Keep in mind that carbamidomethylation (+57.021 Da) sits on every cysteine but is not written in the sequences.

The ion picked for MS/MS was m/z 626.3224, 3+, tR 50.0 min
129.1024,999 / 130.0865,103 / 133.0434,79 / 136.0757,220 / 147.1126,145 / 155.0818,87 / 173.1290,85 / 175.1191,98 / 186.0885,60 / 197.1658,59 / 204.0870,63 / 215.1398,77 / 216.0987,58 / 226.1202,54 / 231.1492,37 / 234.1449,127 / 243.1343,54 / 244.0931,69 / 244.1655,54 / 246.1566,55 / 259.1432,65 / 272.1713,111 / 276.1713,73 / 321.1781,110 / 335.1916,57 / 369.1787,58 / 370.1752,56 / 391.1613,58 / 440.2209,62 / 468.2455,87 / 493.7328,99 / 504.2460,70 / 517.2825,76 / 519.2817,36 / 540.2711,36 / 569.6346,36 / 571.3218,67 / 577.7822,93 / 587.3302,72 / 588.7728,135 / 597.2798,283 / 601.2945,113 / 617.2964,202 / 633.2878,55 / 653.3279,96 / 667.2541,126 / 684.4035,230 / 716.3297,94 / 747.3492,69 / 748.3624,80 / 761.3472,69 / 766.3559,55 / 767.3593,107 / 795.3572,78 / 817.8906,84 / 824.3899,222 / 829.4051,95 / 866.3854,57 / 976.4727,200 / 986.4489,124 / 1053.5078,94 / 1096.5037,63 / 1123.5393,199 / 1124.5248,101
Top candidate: LKGNSLAPGSQGNGQFSSK
Confidence: 0.99
Modified residues: none; Error: +0.8 ppm; Share of listed intensity explained: 39%; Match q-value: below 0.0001; Protein: Argonaute 2 (U3MH35); Precursor neutral mass: 1875.945 Da; Residues the ladder does not order: L1-A7, G9-Q11, G12-N13, G14-Q15
Annotated peaks:
129.1024 → y1-H2O+
597.2798 → y12++
684.4035 → b7+
824.3899 → y8+
147.1126 → y1+
588.7728 → y12-NH3++
234.1449 → y2+
321.1781 → y3+
130.0865 → y1-NH3+
653.3279 → y6+
468.2455 → y4+
1096.5037 → y11+
370.1752 → PGSQ internal
226.1202 → APG internal

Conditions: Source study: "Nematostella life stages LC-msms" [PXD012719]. Organism(s): Nematostella vectensis. Digestion was done with trypsin. Note that the data were acquired on Q Exactive with HCD fragmentation.